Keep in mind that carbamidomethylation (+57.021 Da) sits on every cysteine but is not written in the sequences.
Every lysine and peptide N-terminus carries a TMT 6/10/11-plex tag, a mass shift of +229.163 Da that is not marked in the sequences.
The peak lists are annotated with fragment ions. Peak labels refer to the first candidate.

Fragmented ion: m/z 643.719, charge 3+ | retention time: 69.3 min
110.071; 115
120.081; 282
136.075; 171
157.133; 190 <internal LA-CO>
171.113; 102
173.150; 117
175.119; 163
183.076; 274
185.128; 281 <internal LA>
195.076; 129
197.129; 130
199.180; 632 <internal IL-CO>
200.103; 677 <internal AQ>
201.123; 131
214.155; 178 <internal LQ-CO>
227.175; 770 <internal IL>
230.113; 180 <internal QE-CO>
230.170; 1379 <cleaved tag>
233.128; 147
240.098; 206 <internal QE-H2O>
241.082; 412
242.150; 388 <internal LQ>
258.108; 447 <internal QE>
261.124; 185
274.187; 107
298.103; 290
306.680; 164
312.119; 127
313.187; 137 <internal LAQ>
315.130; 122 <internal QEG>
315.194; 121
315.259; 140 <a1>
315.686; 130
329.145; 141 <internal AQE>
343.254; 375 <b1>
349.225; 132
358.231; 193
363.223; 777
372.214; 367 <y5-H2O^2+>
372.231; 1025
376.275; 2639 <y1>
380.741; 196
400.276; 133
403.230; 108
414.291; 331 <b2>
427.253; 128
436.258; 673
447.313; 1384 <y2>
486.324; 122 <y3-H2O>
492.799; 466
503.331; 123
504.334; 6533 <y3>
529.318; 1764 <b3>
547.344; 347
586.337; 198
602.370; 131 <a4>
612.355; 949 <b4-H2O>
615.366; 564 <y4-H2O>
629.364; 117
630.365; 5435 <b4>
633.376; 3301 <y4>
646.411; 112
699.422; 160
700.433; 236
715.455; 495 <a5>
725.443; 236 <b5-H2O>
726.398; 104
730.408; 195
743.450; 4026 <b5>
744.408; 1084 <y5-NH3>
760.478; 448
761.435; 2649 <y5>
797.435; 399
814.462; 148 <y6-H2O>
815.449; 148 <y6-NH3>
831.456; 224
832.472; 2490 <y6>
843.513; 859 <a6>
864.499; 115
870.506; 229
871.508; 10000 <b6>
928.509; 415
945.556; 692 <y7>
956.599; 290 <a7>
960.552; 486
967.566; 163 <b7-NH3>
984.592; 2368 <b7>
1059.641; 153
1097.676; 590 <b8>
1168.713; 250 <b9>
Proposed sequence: LADTLQILAQEGAK [99%]
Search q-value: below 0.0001
Protein match: Glutathione hydrolase 1 proenzyme (Ggt1, Q60928)
Precursor neutral mass: 1928.135 Da
Stretches of unproven order: none
Further peaks fit a co-eluting peptide: AVFVDLEPTVIDEVR (3+, m/z 644.36): 175.119: y1; 274.187: y2; 400.276: b2; 403.230: y3; 547.344: b3; 646.411: b4; 730.408: y6; 831.456: y7; 928.509: y8

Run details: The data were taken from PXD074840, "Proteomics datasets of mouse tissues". organism=Mus musculus. The sample: strain: C57BL/6N; sex: male and female mixed in TMT set. Enzymatic digestion was performed using trypsin. How were the spectra acquired? On Orbitrap Exploris 240, using HCD.